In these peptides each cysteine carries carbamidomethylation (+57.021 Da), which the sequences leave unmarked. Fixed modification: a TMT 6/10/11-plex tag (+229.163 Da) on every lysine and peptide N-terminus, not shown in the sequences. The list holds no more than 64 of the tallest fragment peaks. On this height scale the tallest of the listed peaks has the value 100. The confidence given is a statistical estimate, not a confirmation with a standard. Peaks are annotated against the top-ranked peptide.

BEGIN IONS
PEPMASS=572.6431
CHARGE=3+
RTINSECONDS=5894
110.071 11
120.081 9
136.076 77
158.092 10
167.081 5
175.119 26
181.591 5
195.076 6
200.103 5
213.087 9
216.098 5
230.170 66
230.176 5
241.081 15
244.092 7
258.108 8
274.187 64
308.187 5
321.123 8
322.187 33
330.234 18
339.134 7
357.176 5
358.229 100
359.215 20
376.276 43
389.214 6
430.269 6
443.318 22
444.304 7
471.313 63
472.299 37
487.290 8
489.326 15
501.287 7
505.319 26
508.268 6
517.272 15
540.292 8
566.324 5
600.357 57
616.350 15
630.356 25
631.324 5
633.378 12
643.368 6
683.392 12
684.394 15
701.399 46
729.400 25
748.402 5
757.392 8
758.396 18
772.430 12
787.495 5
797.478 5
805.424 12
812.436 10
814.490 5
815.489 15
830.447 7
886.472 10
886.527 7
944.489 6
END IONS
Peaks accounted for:
| m/z | ion |
|---|---|
| 158.092 | y1-NH3 |
| 175.119 | y1 |
| 230.170 | tag ion |
| 274.187 | y2 |
| 357.176 | internal LQD |
| 359.215 | b1 |
| 389.214 | y3 |
| 444.304 | a2 |
| 472.299 | b2 |
| 517.272 | y4 |
| 600.357 | b3 |
| 630.356 | y5 |
| 683.392 | y6-H2O |
| 701.399 | y6 |
| 729.400 | b4 |
| 772.430 | y7 |
| 812.436 | b5-H2O |
| 830.447 | b5 |
| 886.472 | y8 |
| 944.489 | b6 |
Sequences that fit:
#1 ELQETNAALQDVR - confident, 99%
Monoisotopic mass: 1714.9053 Da
Bond coverage: 12 of 12
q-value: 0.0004
Neutral mass: 1714.907 Da
Order not shown by the fragments: none

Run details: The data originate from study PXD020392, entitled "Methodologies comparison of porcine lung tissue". The biological material was derived from Sus scrofa domesticus. Conditions of this sample: material: lung tissue; tmt mix: control and hydrogen sulfide inhalation lung samples; fraction: fraction 4. enzyme=trypsin. The measurements used Orbitrap Fusion Lumos as the mass spectrometer and HCD for fragmentation.